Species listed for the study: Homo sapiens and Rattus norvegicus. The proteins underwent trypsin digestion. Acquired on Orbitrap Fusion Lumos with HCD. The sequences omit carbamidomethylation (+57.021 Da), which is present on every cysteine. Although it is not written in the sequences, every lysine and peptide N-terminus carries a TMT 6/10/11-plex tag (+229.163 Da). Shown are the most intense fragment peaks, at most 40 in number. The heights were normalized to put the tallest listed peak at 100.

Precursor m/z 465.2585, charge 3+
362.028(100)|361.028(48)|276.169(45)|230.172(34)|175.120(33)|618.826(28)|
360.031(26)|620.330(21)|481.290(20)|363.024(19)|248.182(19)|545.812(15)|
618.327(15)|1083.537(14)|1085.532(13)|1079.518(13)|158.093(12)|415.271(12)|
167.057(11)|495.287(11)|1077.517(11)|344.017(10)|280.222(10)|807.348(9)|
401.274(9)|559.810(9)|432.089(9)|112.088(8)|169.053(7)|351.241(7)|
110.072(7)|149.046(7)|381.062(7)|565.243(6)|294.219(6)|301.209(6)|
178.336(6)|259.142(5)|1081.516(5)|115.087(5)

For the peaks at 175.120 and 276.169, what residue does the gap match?
Peak-to-peak difference 101.049; matches threonine (T), residue mass 101.048.

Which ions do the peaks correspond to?
175.120 -> y1+; 276.169 -> y2+; 565.243 -> y4+; 807.348 -> y6+; 294.219 -> b1++; 351.241 -> b2++; 415.271 -> b3++; 495.287 -> b4++; 559.810 -> b5++; 158.093 -> y1-NH3+; 259.142 -> y2-NH3+; 112.088 -> Imm-R-NH3; 230.172 -> cleaved tag

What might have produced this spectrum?
* KNQCETR | 99%